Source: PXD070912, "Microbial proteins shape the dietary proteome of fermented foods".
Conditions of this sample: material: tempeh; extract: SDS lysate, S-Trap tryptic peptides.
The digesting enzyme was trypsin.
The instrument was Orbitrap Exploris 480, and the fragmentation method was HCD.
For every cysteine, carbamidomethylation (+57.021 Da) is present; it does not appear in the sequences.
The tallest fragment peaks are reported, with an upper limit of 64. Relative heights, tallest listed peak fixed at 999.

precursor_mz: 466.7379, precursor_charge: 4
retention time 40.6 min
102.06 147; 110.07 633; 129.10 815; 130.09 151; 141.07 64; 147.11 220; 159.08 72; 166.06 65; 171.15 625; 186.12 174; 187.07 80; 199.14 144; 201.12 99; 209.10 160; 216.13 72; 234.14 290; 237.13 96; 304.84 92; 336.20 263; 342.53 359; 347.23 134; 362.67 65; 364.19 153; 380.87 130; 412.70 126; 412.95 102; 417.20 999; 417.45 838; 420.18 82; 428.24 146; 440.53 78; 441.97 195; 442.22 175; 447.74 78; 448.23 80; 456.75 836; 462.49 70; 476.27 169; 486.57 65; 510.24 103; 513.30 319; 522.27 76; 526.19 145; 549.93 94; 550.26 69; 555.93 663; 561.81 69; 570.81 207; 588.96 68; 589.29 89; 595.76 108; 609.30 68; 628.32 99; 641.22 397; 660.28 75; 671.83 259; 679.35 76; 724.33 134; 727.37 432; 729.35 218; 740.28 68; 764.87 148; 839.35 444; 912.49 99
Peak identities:
y16^4 417.20
y16^4+i 417.45
y9^2 456.75
y1-H2O 129.10
y16^3 555.93
imm. H 110.07
a2 171.15
b8 839.35
y7 727.37
y10^3 342.53
y10^2 513.30
y2 234.14
b3 336.20
y13^2 671.83
y1 147.11
y14^2 729.35
y11^2 570.81
y17^4 441.97
y17^4+i 442.22
internal GK 186.12
y4 476.27
internal HA 209.10
y7^2 364.19
y1-NH3 130.09
y15^2 764.87
imm. E 102.06
y8^2 428.24
b2 199.14
y3 347.23
b7 724.33
y11^3 380.87
y15^3 510.24
y12^2 628.32
internal LS 201.12
y9 912.49
internal VH 237.13
y9^3 304.84
y17^3+i 589.29
b8^2 420.18
internal AD 187.07
y13^3 448.23
y9-H2O^2 447.74
b5 522.27
internal AD-CO 159.08
y2-H2O 216.13
y11-H2O^2 561.81
b6 609.30
y17^3 588.96
b7^2 362.67
y14^3 486.57
Proposed sequence: VVHADSDDLGKGGHELSK 0.99
Mods: none
Chemical formula: C78H126N24O29
Calculated mass: 1862.9123 Da
Precursor error: +5.5 ppm
Matched intensity: 89%
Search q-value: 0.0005
Order taken from the database: G12-H14